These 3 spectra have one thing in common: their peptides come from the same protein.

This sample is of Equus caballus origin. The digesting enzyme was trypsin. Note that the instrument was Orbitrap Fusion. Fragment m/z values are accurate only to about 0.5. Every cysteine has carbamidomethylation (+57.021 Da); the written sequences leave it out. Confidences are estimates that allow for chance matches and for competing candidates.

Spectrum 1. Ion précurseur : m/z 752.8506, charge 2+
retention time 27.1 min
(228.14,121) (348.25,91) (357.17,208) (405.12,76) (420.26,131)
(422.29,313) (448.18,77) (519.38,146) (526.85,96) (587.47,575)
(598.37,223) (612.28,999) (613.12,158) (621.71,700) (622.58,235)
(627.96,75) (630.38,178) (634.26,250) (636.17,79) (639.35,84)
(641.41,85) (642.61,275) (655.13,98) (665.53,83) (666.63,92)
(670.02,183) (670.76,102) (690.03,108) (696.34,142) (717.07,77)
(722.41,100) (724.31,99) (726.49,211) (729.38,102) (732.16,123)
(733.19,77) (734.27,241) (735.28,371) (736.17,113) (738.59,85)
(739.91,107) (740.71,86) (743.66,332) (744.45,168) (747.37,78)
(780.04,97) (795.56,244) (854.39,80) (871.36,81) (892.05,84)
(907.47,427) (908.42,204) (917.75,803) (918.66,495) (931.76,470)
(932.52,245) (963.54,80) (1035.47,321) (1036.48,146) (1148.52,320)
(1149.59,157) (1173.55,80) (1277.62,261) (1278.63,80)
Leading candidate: NLELQCLDADDAK
Estimated probability: 99%
Also possible: none in contention
Peak assignments: {"y8": 907.47, "prec-H2O(2+)": 743.66, "y9": 1035.47, "y10": 1148.52, "y11": 1277.62, "y6": 634.26, "b5": 598.37, "b3": 357.17, "y8 isotope": 908.42, "y10 isotope": 1149.59, "y5": 519.38, "y9 isotope": 1036.48, "b2": 228.14, "y7-H2O": 729.38, "y11(2+)": 639.35, "b7": 871.36, "y11 isotope": 1278.63, "b7-NH3": 854.39, "y7": 747.37, "y4": 448.18}

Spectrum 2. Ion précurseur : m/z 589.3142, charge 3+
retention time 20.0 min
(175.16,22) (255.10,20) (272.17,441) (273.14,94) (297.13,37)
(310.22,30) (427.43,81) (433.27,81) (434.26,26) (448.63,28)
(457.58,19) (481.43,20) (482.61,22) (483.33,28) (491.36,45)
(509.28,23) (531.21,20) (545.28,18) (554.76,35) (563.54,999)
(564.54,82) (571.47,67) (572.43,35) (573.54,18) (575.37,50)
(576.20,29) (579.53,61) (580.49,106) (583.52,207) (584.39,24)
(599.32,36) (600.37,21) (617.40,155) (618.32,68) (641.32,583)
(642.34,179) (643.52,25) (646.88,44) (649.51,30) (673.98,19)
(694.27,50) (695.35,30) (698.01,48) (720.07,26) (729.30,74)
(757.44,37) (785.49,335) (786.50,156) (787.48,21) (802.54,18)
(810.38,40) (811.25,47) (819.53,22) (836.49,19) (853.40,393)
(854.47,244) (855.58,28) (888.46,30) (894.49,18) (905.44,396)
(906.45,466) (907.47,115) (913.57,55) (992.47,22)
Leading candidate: RYLPSPAKPDPSFYK
Estimated probability: 99%
Also possible: none in contention
Peak assignments: {"b10(2+)": 563.54, "y5": 641.32, "y7": 853.40, "b7": 785.49, "y7 isotope": 854.47, "prec-H2O(3+)": 583.52, "y5 isotope": 642.34, "b7 isotope": 786.50, "b5": 617.40, "b3": 433.27, "y7(2+)": 427.43, "b5 isotope": 618.32, "b8": 913.57, "y10(2+)": 575.37, "y8(2+)": 491.36, "b14(2+)": 810.38, "b5-H2O": 599.32, "y2": 310.22, "b3 isotope": 434.26}

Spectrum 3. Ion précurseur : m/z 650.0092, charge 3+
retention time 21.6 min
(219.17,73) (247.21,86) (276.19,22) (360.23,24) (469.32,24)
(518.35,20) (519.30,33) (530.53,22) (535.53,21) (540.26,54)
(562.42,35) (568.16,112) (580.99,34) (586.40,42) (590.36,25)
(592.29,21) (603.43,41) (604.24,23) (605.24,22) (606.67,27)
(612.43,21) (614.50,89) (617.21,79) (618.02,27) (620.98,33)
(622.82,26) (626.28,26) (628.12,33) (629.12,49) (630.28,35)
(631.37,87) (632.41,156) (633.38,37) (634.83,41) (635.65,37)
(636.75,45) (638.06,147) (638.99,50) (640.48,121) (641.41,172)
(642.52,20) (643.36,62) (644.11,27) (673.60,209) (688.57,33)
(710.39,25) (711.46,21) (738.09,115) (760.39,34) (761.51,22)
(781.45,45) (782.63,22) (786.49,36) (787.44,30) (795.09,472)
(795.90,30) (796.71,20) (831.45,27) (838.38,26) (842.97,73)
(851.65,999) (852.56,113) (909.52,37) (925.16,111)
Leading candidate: VFLNEANTAQSKEELVR
Estimated probability: 99%
Also possible: none in contention
Peak assignments: {"y15(2+)": 851.65, "y14(2+)": 795.09, "y12(2+)": 673.60, "y11(2+)": 638.06, "y13(2+)": 738.09, "y15(3+)": 568.16, "y16(2+)": 925.16, "b2": 247.21, "a2": 219.17, "b5": 603.43, "y10(2+)": 580.99, "b3": 360.23}

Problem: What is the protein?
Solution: Anion exchange protein (SLC4A1, Q2Z1P9).

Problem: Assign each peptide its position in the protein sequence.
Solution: VFLNEANTAQSKEELVR (310-326), RYLPSPAKPDPSFYK (363-377), NLELQCLDADDAK (903-915).

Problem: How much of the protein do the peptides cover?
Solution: They account for 45 of the protein's 934 residues (5%).